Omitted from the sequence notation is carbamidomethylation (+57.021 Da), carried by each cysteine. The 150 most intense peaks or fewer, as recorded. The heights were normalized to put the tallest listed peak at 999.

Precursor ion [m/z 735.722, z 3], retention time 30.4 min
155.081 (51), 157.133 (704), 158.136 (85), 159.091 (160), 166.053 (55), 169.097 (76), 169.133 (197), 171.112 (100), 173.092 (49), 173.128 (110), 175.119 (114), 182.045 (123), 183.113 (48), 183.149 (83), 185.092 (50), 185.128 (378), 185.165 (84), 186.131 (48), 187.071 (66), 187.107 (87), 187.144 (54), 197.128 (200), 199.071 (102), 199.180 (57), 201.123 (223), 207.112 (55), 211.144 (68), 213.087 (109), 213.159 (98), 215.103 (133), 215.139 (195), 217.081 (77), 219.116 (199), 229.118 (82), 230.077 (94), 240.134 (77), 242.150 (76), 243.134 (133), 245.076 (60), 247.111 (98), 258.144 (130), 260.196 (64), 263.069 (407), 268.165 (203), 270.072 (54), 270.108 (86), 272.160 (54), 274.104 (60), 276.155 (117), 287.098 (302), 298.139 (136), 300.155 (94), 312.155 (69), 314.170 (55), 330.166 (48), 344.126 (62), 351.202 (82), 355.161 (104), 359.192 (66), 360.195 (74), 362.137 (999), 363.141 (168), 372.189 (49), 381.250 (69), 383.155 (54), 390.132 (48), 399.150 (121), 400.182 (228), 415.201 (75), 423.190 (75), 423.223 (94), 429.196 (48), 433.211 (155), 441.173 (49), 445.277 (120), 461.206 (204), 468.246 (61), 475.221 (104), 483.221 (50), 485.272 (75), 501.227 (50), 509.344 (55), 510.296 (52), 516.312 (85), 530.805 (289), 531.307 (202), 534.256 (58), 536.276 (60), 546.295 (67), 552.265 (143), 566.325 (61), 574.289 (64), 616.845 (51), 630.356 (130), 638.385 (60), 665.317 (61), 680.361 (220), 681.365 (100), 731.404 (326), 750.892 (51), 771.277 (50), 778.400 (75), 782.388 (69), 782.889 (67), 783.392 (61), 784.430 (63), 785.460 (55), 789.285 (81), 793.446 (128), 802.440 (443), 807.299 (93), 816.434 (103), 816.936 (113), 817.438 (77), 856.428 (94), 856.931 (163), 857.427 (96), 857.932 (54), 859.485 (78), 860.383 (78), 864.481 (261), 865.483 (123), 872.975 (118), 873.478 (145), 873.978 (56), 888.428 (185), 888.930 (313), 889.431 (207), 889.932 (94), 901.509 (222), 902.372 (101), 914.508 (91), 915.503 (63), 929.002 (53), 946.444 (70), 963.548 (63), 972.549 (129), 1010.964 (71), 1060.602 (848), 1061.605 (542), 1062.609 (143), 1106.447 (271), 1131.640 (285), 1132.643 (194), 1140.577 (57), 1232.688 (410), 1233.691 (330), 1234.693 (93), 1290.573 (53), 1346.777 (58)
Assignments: 187.107 a2, 215.103 b2, 258.144 y2-18, 268.165 int. APV, 276.155 y2, 287.098 int. GND, 298.139 b3-64, 312.155 int. DIT-18, 330.166 int. DIT, 344.126 b3-18, 360.195 int. M(ox)VL, 362.137 b3, 363.141 b3 13C, 381.250 int. PVAI, 400.182 int. LGND, 423.223 y3, 433.211 a4, 461.206 b4, 475.221 int. DM(ox)VL, 509.344 int. PVAIK, 530.805 y9^2+, 531.307 y9^2+ 13C, 534.256 y4-18, 546.295 a5, 552.265 y4, 566.325 y10^2+, 574.289 b5, 616.845 y11^2+, 638.385 int. PVAIKE, 680.361 y5, 681.365 y5 13C, 793.446 y6, 816.434 y15^2+, 816.936 y15^2+ 13C, 817.438 y15^2+ 13C2, 860.383 b8, 864.481 y7, 865.483 y7 13C, 872.975 y16^2+, 873.478 y16^2+ 13C, 873.978 y16^2+ 13C2, 963.548 y8, 1060.602 y9, 1061.605 y9 13C, 1062.609 y9 13C2, 1131.640 y10, 1132.643 y10 13C, 1232.688 y11, 1233.691 y11 13C, 1234.693 y11 13C2
Peptide: VDM(ox)VLGNDITAPVAIKEFEK (99%)
Monoisotopic mass: 2204.1399 Da
Intensity explained: 45%
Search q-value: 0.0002
From protein: 3-isopropylmalate dehydratase large subunit (leuC, L7VPK0)
Protein positions: 29-48

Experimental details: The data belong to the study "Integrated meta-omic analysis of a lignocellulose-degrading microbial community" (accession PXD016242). Experimental condition: organism: SEM1b microbial consortium (Ruminiclostridium thermocellum, Coprothermobacter proteolyticus, Methanothermobacter thermautotrophicus and others); material: cells from culture; medium: spruce cellulose medium; time: 18 h. The peptides result from digestion with trypsin. Acquisition: HCD on Q Exactive.